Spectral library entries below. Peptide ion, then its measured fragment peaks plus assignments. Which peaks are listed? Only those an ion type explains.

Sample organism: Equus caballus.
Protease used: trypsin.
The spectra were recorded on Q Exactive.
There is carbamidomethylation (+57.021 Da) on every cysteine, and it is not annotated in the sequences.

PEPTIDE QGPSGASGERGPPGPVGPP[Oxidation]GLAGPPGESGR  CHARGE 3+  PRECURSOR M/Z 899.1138
101.072(93) a1
127.087(482) GP-CO internal
155.082(366) GP internal
157.097(142) VG internal
158.093(114) a2
168.077(323) b2-H2O
171.077(129) P[Oxidation]G internal
175.119(120) y1
186.088(127) b2
242.114(78) GPS internal
266.114(78) b3-NH3
268.129(159) GPP[Oxidation] internal
283.140(64) b3
284.161(65) P[Oxidation]GL internal
319.173(227) y3
325.151(148) GPP[Oxidation]G internal
353.146(64) b4-NH3
381.214(85) PP[Oxidation]GL internal
410.167(121) b5-NH3
481.204(78) b6-NH3
505.237(71) y5
509.273(94) PP[Oxidation]GLAG internal
602.290(200) y6
682.316(77) y7-NH3
699.343(440) y7
739.339(64) y8-NH3
756.364(547) y8
827.401(537) y9
910.402(66) b10-NH3
940.490(82) y10
967.423(124) b11-NH3
997.508(144) y11
1110.555(751) y12
1207.097(83) y27 2+
1207.607(999) y13
1218.544(155) b14-NH3
1223.603(97) b28-H2O 2+
1246.619(65) y14-H2O
1264.629(387) y14
1414.672(84) b16-NH3
1470.708(66) b17-H2O
1471.696(170) b17-NH3
1488.721(89) b17
2111.063(84) y23
2198.098(188) y24
2326.157(130) y26
2510.246(149) y28
Conf.: 0.90

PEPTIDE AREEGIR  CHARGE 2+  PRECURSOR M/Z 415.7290
102.055(67) immonium E
112.087(239) immonium R-NH3
143.118(114) GI-CO internal
157.108(42) y1-H2O
158.093(441) y1-NH3
171.113(55) GI internal
175.119(999) y1
187.071(19) EG internal
211.119(510) b2-NH3
228.146(123) b2
271.177(42) y2-NH3
288.204(62) y2
328.198(56) y3-NH3
329.193(75) a3
340.161(36) b3-NH3
345.225(368) y3
357.188(68) b3
456.256(58) y4-H2O
458.236(114) a4
474.267(255) y4
486.231(177) b4
515.258(71) a5
525.242(32) b5-H2O
526.226(49) b5-NH3
543.253(664) b5
585.299(129) y5-H2O
603.310(517) y5
628.342(370) a6
656.336(218) b6
742.385(337) y6-NH3
759.411(60) y6
Conf.: 0.90